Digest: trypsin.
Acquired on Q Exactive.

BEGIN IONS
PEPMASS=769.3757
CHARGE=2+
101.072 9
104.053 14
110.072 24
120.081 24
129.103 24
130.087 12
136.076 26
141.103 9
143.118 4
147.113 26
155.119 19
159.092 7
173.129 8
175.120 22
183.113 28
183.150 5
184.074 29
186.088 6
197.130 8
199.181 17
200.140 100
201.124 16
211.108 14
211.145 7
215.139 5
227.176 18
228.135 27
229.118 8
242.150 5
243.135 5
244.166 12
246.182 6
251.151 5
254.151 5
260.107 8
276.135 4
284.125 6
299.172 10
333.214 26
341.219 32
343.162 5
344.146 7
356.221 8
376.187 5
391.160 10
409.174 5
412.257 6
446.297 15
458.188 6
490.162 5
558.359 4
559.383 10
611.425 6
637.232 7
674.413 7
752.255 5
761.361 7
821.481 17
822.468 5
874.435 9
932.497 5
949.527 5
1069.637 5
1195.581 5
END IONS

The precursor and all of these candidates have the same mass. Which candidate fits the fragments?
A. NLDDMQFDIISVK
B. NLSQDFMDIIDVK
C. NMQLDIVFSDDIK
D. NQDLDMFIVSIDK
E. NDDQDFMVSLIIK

Answer: A

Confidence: 90%
Peak identities:
101.07  immonium Q
104.05  immonium M
120.08  immonium F
129.10  y1-H2O
130.09  y1-NH3
147.11  y1
173.13  IS-CO internal
183.11  IS-H2O internal
199.18  II-CO internal
200.14  a2
201.12  IS internal
211.11  b2-NH3
227.18  II internal
228.14  b2
229.12  LD internal
246.18  y2
260.11  MQ internal
276.14  QF internal
333.21  y3
343.16  b3
344.15  LDD internal
376.19  FDI internal
391.16  QFD internal
446.30  y4
458.19  b4
490.16  DDMQ internal
559.38  y5
674.41  y6
821.48  y7
949.53  y8